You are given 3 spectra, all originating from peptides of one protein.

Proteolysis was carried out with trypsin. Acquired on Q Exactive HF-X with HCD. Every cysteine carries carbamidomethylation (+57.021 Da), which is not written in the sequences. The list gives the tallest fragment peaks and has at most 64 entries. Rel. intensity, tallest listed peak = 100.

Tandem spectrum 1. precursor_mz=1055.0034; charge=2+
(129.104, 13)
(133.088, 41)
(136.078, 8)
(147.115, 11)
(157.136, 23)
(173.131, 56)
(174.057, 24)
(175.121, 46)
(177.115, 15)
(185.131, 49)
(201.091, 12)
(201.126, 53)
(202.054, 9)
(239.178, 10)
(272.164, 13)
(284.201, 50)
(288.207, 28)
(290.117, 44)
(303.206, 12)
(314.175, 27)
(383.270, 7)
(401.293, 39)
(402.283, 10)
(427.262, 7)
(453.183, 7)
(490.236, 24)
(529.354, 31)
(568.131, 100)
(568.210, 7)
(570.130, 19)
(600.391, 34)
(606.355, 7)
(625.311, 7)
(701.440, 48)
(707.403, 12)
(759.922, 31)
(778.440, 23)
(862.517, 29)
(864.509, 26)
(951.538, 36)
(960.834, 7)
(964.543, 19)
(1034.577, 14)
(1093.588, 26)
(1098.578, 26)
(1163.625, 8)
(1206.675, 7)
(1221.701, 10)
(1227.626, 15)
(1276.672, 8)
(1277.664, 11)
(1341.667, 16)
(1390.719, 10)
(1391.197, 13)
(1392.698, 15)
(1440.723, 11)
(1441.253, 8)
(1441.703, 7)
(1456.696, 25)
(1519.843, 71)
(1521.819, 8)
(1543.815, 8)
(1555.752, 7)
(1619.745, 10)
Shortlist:
1. TVAW[Dioxidation]YDNEM[Oxidation]SYTAQLIR (90%)
Fragment ions: Imm-Y = 136.078 | a2 = 173.131 | y1 = 175.121 | b2 = 201.126 | b3 = 272.164 | y2 = 288.207 | y3 = 401.293 | int AW[Dioxidation]Y = 453.183 | b4 = 490.236 | y4 = 529.354 | int AW[Dioxidation]YD = 568.210 | y5 = 600.391 | y6 = 701.440 | y7 = 864.509 | y8 = 951.538 | y9-CH4SO = 1034.577 | y9 = 1098.578 | y10-CH4SO = 1163.625 | y10 = 1227.626 | y11-CH4SO = 1277.664 | y11 = 1341.667 | y12-CH4SO = 1392.698 | y12 = 1456.696 | y13-CH4SO = 1555.752

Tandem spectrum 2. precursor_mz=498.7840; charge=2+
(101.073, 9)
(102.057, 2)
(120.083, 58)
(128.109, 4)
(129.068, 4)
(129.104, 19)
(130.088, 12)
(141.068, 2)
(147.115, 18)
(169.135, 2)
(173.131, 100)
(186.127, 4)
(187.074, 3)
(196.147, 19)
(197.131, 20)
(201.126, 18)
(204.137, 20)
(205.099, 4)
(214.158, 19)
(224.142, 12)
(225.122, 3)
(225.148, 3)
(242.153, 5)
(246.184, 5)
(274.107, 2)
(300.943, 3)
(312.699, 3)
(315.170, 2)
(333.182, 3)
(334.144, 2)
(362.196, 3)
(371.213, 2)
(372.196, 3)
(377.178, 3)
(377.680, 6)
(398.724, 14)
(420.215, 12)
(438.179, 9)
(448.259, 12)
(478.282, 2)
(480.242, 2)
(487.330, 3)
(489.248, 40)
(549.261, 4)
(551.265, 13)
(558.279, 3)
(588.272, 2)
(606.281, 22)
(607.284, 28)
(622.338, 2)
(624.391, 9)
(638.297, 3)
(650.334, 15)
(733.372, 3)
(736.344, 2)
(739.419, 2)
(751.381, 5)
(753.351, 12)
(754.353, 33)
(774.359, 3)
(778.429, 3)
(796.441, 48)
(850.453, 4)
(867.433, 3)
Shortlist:
1. TVGDHQLVK (99%)
Fragment ions: Imm-Q = 101.073 | y1-H2O = 129.104 | y1-NH3 = 130.088 | y1 = 147.115 | a2 = 173.131 | b2 = 201.126 | y2 = 246.184 | y5^2 = 312.699 | y7^2 = 398.724 | int GDHQ = 438.179 | y8^2 = 448.259 | int HQLV = 478.282 | y4 = 487.330 | y5 = 624.391 | b6 = 638.297 | b7-H2O = 733.372 | y6 = 739.419 | b7 = 751.381 | y7-H2O = 778.429 | y7 = 796.441 | b8 = 850.453

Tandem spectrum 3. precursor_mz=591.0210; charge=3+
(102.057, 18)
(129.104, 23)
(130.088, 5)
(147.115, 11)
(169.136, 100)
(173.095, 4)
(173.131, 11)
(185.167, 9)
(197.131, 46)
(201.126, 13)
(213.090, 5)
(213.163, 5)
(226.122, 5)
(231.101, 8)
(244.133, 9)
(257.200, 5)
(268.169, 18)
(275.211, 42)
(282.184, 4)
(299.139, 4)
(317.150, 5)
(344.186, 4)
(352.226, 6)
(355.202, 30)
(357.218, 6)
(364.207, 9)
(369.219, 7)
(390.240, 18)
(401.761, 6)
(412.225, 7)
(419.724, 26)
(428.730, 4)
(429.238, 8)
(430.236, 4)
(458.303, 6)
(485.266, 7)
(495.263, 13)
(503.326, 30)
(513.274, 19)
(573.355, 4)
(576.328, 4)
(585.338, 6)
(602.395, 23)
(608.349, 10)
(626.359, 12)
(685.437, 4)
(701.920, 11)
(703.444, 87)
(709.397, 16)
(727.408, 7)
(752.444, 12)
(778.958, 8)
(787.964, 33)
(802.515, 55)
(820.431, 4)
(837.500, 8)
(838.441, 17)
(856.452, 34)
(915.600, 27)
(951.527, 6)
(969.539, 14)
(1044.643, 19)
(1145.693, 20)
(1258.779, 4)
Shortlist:
1. PVATGSLTELVTVLDKK (99%)
Fragment ions: Imm-E = 102.057 | y1-H2O = 129.104 | y1-NH3 = 130.088 | y1 = 147.115 | a2 = 169.136 | int AT = 173.095 | int SL-CO = 173.131 | int LV-CO = 185.167 | b2 = 197.131 | int SL = 201.126 | int TE-H2O = 213.090 | int LV = 213.163 | int TE = 231.101 | int DK = 244.133 | y2-H2O = 257.200 | b3 = 268.169 | y2 = 275.211 | int ATGS = 317.150 | int LTE = 344.186 | y6^2 = 352.226 | int LDK = 357.218 | b4 = 369.219 | y3 = 390.240 | y7^2 = 401.761 | int TVLD = 429.238 | y8^2 = 458.303 | b6-H2O = 495.263 | y4 = 503.326 | b6 = 513.274 | y10^2 = 573.355 | y5 = 602.395 | b7-H2O = 608.349 | b7 = 626.359 | y6-H2O = 685.437 | y13^2 = 701.920 | y6 = 703.444 | b8-H2O = 709.397 | b8 = 727.408 | y14^2 = 752.444 | y15-H2O^2 = 778.958 | y15^2 = 787.964 | y7 = 802.515 | y16^2 = 837.500 | b9-H2O = 838.441 | b9 = 856.452 | y8 = 915.600 | b10-H2O = 951.527 | b10 = 969.539 | y9 = 1044.643 | y10 = 1145.693 | y11 = 1258.779

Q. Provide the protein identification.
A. Glyceraldehyde-3-phosphate dehydrogenase (gap, A0A2R7ZY66, Carnobacterium divergens).

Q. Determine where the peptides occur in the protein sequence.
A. PVATGSLTELVTVLDKK (236-252), TVGDHQLVK (300-308), TVAWYDNEMSYTAQLIR (309-325).

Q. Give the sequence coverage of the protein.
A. 43 of 334 residues; coverage 13%.